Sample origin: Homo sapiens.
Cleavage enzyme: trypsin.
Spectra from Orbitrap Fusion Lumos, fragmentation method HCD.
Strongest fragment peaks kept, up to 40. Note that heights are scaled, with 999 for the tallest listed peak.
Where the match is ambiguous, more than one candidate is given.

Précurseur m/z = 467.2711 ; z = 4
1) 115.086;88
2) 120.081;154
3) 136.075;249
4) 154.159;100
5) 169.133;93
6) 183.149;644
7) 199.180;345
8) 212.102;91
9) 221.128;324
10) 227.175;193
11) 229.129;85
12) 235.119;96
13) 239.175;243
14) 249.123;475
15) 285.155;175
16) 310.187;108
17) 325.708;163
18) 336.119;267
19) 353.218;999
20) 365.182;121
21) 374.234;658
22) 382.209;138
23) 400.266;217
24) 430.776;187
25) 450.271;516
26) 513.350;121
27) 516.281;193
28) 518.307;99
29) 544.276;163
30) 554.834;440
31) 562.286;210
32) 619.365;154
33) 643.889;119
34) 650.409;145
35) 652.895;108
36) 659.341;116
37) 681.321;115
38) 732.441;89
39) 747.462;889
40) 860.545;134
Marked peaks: 400.266 (y3 +PRK) | 513.350 (y4 +L) | 650.409 (y5 +H) | 325.708 (y5++) | 747.462 (y6 +P) | 374.234 (y6++) | 860.545 (y7 +L) | 430.776 (y7++) | 554.834 (y9++ +TF) | 652.895 (y11++ +PV) | 227.175 (b2 +II) | 562.286 (b5 +YGD) | 659.341 (b6 +P) | 643.889 (y11-H2O++) | 544.276 (b5-H2O) | 199.180 (a2) | 221.128 (TF-CO internal) | 235.119 (PH internal) | 249.123 (TF internal) | 336.119 (YGD internal) | 120.081 (imm(F)) | 136.075 (imm(Y))
Leading candidate: IIYGDPVTFLPHLPRK (99%)
PTMs: none
Elemental formula: C90H140N22O21
Calculated monoisotopic mass: 1865.0563 Da
Bonds covered: 9 of 15
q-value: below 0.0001
Species: Homo sapiens
Precursor neutral mass: 1865.055 Da